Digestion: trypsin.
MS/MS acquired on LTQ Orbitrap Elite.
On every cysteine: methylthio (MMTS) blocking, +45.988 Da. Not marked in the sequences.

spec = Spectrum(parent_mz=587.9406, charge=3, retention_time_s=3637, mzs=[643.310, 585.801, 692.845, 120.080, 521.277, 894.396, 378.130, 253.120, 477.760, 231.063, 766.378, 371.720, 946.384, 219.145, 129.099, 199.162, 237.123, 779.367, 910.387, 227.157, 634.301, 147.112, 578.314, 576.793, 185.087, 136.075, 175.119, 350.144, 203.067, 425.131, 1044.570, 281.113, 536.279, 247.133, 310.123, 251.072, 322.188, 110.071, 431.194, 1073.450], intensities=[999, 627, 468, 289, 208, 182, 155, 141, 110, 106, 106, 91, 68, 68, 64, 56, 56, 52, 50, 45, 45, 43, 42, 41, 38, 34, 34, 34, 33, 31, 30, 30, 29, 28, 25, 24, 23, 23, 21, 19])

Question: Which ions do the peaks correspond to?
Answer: [(175.119, "y1+ +R"), (322.188, "y6++"), (371.720, "y7++ +V"), (477.760, "y9++ +PD"), (521.277, "y10++ +S"), (585.801, "y11++ +E"), (643.310, "y12++ +D"), (692.845, "y13++ +V"), (766.378, "y14++ +F"), (231.063, "b2+ +DD"), (378.130, "b3+ +F"), (576.793, "y11-H2O++"), (634.301, "y12-H2O++"), (203.067, "a2+"), (120.080, "immonium F")]

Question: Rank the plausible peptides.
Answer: DDFVDESPDVASRPGR - 99%

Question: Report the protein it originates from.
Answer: VWFA domain-containing protein (HPBE_LOCUS5306, A0A3P8AHZ4), residues 974 to 989.

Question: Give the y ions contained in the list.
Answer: y1, y6, y7, y9, y10, y11, y12, y13 and y14.

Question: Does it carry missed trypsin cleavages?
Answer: None present.

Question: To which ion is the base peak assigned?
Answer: The peak at m/z 643.310 is the ion y12++, which here means the last 12 residues (DESPDVASRPGR), charge 2+.